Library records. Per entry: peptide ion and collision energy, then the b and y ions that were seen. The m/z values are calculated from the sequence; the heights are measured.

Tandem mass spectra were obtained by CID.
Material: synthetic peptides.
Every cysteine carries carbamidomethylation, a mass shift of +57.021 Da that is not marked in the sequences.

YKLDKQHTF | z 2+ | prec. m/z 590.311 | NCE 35
[267.134, 12] y2
[292.166, 40] b2
[388.190, 2] y6(2+)
[404.193, 9] y3
[405.250, 20] b3
[444.732, 2] y7(2+)
[457.248, 24] b7(2+)
[507.772, 100] b8(2+)
[508.780, 29] y8(2+)
[520.277, 31] b4
[532.251, 4] y4
[648.372, 13] b5
[660.346, 26] y5
[775.373, 31] y6
[776.430, 18] b6
[888.457, 87] y7
[913.489, 27] b7

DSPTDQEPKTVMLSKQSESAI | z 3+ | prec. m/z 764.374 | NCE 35
[290.171, 4] y3
[401.167, 2] b4
[419.214, 3] y4
[481.761, 1] y9(2+)
[499.725, 1] b9(2+)
[506.246, 3] y5
[516.194, 2] b5
[547.282, 3] y10(2+)
[550.249, 2] b10(2+)
[596.816, 1] y11(2+)
[599.783, 8] b11(2+)
[634.304, 6] y6
[644.252, 5] b6
[647.340, 13] y12(2+)
[665.303, 16] b12(2+)
[711.387, 11] y13(2+)
[721.845, 32] b13(2+)
[773.295, 3] b7
[824.435, 2] y15(2+)
[829.409, 9] b15(2+)
[849.431, 14] y8
[870.348, 2] b8
[888.464, 6] y16(2+)
[893.438, 13] b16(2+)
[936.954, 29] b17(2+)
[945.977, 5] y17(2+)
[962.515, 9] y9
[996.501, 3] y18(2+)
[998.443, 2] b9
[1001.475, 59] b18(2+)
[1045.028, 49] y19(2+)
[1080.510, 100] b20(2+)
[1093.556, 10] y10
[1198.559, 3] b11
[1329.599, 1] b12
[1442.683, 1] b13

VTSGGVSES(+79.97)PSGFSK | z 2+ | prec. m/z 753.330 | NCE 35
[234.145, 9] y2
[288.155, 1] b3
[345.177, 2] b4
[381.213, 4] y3
[402.198, 9] b5
[438.235, 12] y4
[501.267, 21] b6
[503.200, 3] y9(2+)
[525.267, 5] y5
[552.734, 4] y10(2+)
[581.245, 3] y11(2+)
[588.299, 6] b7
[609.756, 3] y12(2+)
[622.320, 41] y6
[653.272, 46] y13(2+)
[703.795, 25] y14(2+)
[717.341, 14] b8
[789.318, 32] y7
[884.340, 3] b9
[918.360, 8] y8
[1005.392, 100] y9
[1068.425, 1] b11
[1104.461, 9] y10
[1125.446, 2] b12
[1161.482, 11] y11
[1218.504, 12] y12
[1272.514, 8] b13
[1305.536, 19] y13
[1359.546, 2] b14

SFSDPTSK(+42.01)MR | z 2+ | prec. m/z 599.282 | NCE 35
[175.119, 2] y1
[235.108, 28] b2
[306.159, 8] y2
[322.140, 8] b3
[381.202, 27] y6(2+)
[437.167, 32] b4
[438.716, 6] y7(2+)
[476.265, 7] y3
[482.232, 21] y8(2+)
[534.219, 2] b5
[555.766, 3] y9(2+)
[563.297, 8] y4
[635.267, 3] b6
[664.345, 7] y5
[722.299, 5] b7
[761.397, 100] y6
[876.424, 24] y7
[892.405, 7] b8
[963.456, 70] y8
[1023.445, 9] b9

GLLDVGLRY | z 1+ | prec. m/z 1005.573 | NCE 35
[338.182, 1] y2
[399.224, 2] b4
[498.292, 2] b5
[508.288, 3] y4
[555.314, 2] b6
[607.356, 100] y5
[668.398, 2] b7
[722.383, 4] y6
[824.499, 17] b8
[835.467, 1] y7

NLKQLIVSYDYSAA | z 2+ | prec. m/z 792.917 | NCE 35
[248.124, 2] y3
[356.229, 3] b3
[411.187, 7] y4
[448.782, 1] b8(2+)
[484.288, 6] b4
[526.214, 8] y5
[530.313, 7] b9(2+)
[587.827, 5] b10(2+)
[597.372, 17] b5
[669.359, 30] b11(2+)
[679.354, 8] y12(2+)
[689.278, 29] y6
[710.456, 77] b6
[712.875, 40] b12(2+)
[735.896, 12] y13(2+)
[748.393, 72] b13(2+)
[776.310, 100] y7
[809.524, 87] b7
[875.378, 65] y8
[896.556, 23] b8
[988.462, 17] y9
[1059.620, 27] b9
[1101.546, 4] y10
[1174.647, 17] b10
[1229.605, 5] y11
[1337.710, 12] b11
[1357.700, 5] y12
[1424.742, 3] b12

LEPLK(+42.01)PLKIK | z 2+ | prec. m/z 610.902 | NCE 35
[243.134, 3] b2
[299.718, 1] y5(2+)
[481.308, 7] b8(2+)
[489.839, 100] y8(2+)
[554.360, 2] y9(2+)
[598.429, 7] y5
[623.376, 2] b5
[768.534, 3] y6
[978.671, 12] y8
[1074.692, 2] b9

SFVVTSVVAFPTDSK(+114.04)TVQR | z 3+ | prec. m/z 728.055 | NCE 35
[235.108, 11] b2
[303.178, 1] y2
[334.176, 16] b3
[402.246, 1] y3
[416.735, 2] y6(2+)
[433.245, 7] b4
[474.249, 1] y7(2+)
[503.294, 4] y4
[524.773, 1] y8(2+)
[534.292, 6] b5
[573.299, 43] y9(2+)
[621.324, 5] b6
[646.833, 59] y10(2+)
[682.352, 29] y11(2+)
[731.886, 3] y12(2+)
[745.432, 1] y5
[781.420, 20] y13(2+)
[819.461, 7] b8
[824.936, 28] y14(2+)
[832.464, 3] y6
[840.436, 1] b15(2+)
[875.460, 100] y15(2+)
[890.498, 9] b9
[890.959, 4] b16(2+)
[924.994, 57] y16(2+)
[940.494, 1] b17(2+)
[947.490, 2] y7
[974.529, 56] y17(2+)
[1004.523, 1] b18(2+)
[1037.567, 3] b10
[1048.538, 1] y8
[1145.591, 8] y9
[1292.659, 2] y10

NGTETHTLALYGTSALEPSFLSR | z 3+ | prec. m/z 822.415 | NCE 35
[375.235, 2] y3
[522.303, 1] y4
[601.296, 3] b11(2+)
[604.320, 1] y11(2+)
[609.336, 2] y5
[629.807, 1] b12(2+)
[632.830, 1] y12(2+)
[680.331, 7] b13(2+)
[706.388, 83] y6
[714.362, 11] y13(2+)
[723.847, 4] b14(2+)
[741.316, 13] b7
[759.365, 23] b15(2+)
[835.431, 41] y7
[854.400, 1] b8
[862.965, 5] y16(2+)
[880.429, 100] b17(2+)
[925.437, 2] b9
[928.955, 2] b18(2+)
[948.515, 36] y8
[1019.552, 9] y9
[1038.521, 11] b10
[1046.005, 4] b20(2+)
[1102.547, 8] b21(2+)
[1106.584, 4] y10
[1201.585, 7] b11
[1207.632, 1] y11
[1258.606, 1] b12
[1264.653, 2] y12

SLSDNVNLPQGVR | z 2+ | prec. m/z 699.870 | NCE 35
[331.209, 5] y3
[403.182, 2] b4
[459.267, 2] y4
[498.783, 2] y9(2+)
[517.225, 1] b5
[556.320, 100] y5
[599.812, 19] y11(2+)
[616.294, 10] b6
[669.404, 16] y6
[730.337, 3] b7
[783.447, 40] y7
[843.421, 32] b8
[882.516, 7] y8
[996.559, 4] y9
[1068.532, 2] b10
[1111.585, 2] y10
[1198.617, 4] y11
[1224.622, 6] b12

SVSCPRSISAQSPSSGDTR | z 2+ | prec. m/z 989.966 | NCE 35
[276.167, 5] y2
[531.223, 1] b5
[535.247, 2] y5
[587.288, 1] b11(2+)
[622.279, 2] y6
[687.324, 3] b6
[719.332, 8] y7
[773.384, 7] y15(2+)
[774.356, 3] b7
[806.364, 7] y8
[852.386, 2] b17(2+)
[853.400, 4] y16(2+)
[887.440, 3] b8
[896.916, 7] y17(2+)
[934.422, 31] y9
[946.450, 6] y18(2+)
[974.472, 14] b9
[1005.460, 4] y10
[1045.510, 10] b10
[1092.492, 10] y11
[1173.568, 9] b11
[1205.576, 6] y12
[1260.600, 10] b12
[1292.608, 8] y13
[1357.653, 2] b13
[1703.765, 100] b17
[1705.792, 5] y16
[1804.813, 2] b18

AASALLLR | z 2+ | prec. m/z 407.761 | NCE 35
[143.081, 24] b2
[175.119, 13] y1
[230.114, 7] b3
[257.689, 4] y4(2+)
[288.203, 37] y2
[293.208, 2] y5(2+)
[301.151, 17] b4
[336.724, 36] y6(2+)
[372.242, 6] y7(2+)
[401.287, 84] y3
[414.235, 17] b5
[514.371, 47] y4
[527.319, 25] b6
[585.408, 18] y5
[640.403, 14] b7
[672.440, 100] y6
[743.477, 2] y7

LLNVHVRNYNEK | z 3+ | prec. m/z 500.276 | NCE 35
[227.175, 4] b2
[341.218, 1] b3
[412.206, 3] y6(2+)
[461.741, 2] y7(2+)
[530.270, 7] y8(2+)
[579.804, 8] y9(2+)
[636.826, 100] y10(2+)
[676.414, 2] b6
[693.368, 16] y11(2+)

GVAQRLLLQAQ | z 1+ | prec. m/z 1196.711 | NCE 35
[356.193, 3] b4
[512.294, 49] b5
[572.340, 1] y5
[625.378, 18] b6
[685.424, 2] y6
[738.462, 30] b7
[841.525, 24] y7
[851.546, 48] b8
[969.584, 22] y8
[979.605, 74] b9
[1040.621, 17] y9
[1050.642, 100] b10
[1139.690, 4] y10